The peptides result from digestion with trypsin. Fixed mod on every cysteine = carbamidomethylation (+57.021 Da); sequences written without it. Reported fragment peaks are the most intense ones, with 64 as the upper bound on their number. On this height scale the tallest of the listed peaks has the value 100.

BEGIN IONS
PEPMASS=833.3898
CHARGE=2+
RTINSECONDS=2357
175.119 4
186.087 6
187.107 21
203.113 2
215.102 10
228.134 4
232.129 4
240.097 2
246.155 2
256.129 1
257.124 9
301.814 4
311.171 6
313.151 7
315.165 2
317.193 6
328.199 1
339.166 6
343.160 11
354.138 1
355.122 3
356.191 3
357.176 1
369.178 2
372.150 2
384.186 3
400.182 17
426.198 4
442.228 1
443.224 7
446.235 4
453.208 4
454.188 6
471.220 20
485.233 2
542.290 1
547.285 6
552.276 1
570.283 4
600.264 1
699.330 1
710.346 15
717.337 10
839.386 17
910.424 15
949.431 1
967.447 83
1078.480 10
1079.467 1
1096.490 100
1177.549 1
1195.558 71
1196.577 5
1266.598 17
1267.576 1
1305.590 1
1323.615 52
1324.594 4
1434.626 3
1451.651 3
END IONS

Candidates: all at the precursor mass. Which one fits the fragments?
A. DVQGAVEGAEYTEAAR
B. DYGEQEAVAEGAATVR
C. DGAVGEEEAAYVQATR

A: DVQGAVEGAEYTEAAR.

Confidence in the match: secure
Peaks accounted for: 175.119 (y1) | 186.087 (internal QG) | 187.107 (a2) | 215.102 (b2) | 228.134 (internal VQ) | 246.155 (y2) | 257.124 (internal QGA) | 315.165 (a3) | 317.193 (y3) | 343.160 (b3) | 356.191 (internal VQGA) | 357.176 (internal GAVE) | 400.182 (b4) | 443.224 (a5) | 446.235 (y4) | 453.208 (b5-H2O) | 454.188 (b5-NH3) | 471.220 (b5) | 542.290 (a6) | 547.285 (y5) | 552.276 (b6-H2O) | 570.283 (b6) | 699.330 (b7) | 710.346 (y6) | 717.337 (y14-H2O(2+)) | 839.386 (y7) | 910.424 (y8) | 949.431 (y9-H2O) | 967.447 (y9) | 1078.480 (y10-H2O) | 1079.467 (y10-NH3) | 1096.490 (y10) | 1177.549 (y11-H2O) | 1195.558 (y11) | 1266.598 (y12) | 1323.615 (y13)